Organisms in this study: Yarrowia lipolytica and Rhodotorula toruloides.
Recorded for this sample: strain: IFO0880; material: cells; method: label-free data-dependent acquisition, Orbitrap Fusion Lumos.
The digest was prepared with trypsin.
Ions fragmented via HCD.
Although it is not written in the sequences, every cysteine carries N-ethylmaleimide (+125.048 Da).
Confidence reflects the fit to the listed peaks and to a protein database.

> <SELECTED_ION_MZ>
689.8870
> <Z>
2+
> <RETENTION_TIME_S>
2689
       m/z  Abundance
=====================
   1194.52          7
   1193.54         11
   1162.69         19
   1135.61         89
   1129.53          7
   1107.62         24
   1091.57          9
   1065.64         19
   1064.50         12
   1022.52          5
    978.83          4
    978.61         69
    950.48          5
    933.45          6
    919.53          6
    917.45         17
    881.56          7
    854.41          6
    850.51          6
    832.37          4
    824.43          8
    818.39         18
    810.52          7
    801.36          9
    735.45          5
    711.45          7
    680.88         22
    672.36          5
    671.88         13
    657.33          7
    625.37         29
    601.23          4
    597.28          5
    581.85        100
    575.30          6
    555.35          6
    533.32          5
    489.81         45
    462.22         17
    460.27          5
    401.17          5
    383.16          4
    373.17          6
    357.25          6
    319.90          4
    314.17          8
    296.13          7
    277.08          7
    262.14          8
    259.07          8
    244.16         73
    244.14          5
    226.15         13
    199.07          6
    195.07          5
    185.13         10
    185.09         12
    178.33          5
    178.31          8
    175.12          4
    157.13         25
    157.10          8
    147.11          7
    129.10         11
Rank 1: [Acetyl]-SSPSPAVRPTLPK
Confidence: 99%
Molecular formula: C61H103N17O19; Monoisotopic mass: 1377.7616 Da; Precursor error: -1.6 ppm; Backbone bonds with an ion: 11 of 12; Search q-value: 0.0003; Protein match: BY PROTMAP: gi|472584436|gb|EMS22030.1| glycerophosphoryl diester phosphodiesterase [Rhodosporidium toruloides NP11] gi|647395225|emb|CDR36482.1| RHTO0S02e02784g1_1 [Rhodosporidium toruloides] (FGENESH: predicted gene_17.170, A0A0K3CVV1); Residues: 2-14; Taxon: Rhodotorula toruloides
Peaks accounted for:
- 129.10: y1-H2O
- 147.11: y1
- 157.10: internal SP-CO
- 185.09: internal SP
- 199.07: b2-H2O
- 226.15: y2-H2O
- 244.16: y2
- 296.13: b3-H2O
- 357.25: y3
- 373.17: a4
- 383.16: b4-H2O
- 401.17: b4
- 489.81: y9++
- 533.32: y10++
- 555.35: y5
- 581.85: y11++
- 625.37: y12++
- 680.88: p-H2O++
- 711.45: y6
- 810.52: y7
- 824.43: b8
- 881.56: y8
- 978.61: y9
- 1022.52: b10
- 1065.64: y10
- 1107.62: a11
- 1135.61: b11
- 1162.69: y11
Apparently also in the isolation window: ALEM[Oxidation]VQDIAEDK, charge 2, m/z 689.33; its peaks: b2 185.13, y2 262.14, b3 314.17, y4 462.22, y5 575.30, y7 818.39, y8 917.45, y9 1064.50, y10 1193.54